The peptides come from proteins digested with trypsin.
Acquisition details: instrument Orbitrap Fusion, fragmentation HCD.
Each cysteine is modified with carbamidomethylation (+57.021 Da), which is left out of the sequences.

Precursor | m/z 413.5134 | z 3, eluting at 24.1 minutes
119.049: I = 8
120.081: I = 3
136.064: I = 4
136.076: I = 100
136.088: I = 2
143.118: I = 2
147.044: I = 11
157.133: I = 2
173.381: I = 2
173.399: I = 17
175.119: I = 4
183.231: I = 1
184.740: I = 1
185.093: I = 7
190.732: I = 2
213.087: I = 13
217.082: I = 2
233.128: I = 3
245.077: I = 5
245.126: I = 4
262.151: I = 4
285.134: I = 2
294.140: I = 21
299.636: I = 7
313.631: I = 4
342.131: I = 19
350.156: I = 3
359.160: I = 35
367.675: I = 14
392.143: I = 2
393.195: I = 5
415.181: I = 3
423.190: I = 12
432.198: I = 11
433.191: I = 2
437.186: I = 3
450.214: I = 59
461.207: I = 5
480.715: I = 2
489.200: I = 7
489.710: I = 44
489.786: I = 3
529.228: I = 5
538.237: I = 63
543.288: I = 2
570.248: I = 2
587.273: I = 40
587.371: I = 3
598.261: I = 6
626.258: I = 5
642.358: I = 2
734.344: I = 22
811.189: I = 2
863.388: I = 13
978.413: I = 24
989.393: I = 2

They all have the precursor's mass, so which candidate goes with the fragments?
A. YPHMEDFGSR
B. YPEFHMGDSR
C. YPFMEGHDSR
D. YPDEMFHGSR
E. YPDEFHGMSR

The answer is E.

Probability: 99%
Annotation:
m/z 120.081: Imm-F
m/z 136.076: Imm-Y
m/z 175.119: y(1)
m/z 185.093: internal PD-CO
m/z 213.087: internal PD
m/z 217.082: internal DE-CO
m/z 233.128: a(2)
m/z 245.077: internal DE
m/z 245.126: y(2)-NH3
m/z 262.151: y(2)
m/z 285.134: y(5)-H2O^2+
m/z 294.140: y(5)^2+
m/z 342.131: internal PDE
m/z 359.160: y(6)-NH3^2+
m/z 367.675: y(6)^2+
m/z 393.195: y(3)
m/z 423.190: y(7)-H2O^2+
m/z 432.198: y(7)^2+
m/z 433.191: y(4)-NH3
m/z 450.214: y(4)
m/z 489.200: b(8)^2+
m/z 489.710: y(8)^2+
m/z 529.228: y(9)-H2O^2+
m/z 538.237: y(9)^2+
m/z 570.248: y(5)-NH3
m/z 587.273: y(5)
m/z 626.258: internal PDEFH
m/z 734.344: y(6)
m/z 863.388: y(7)
m/z 978.413: y(8)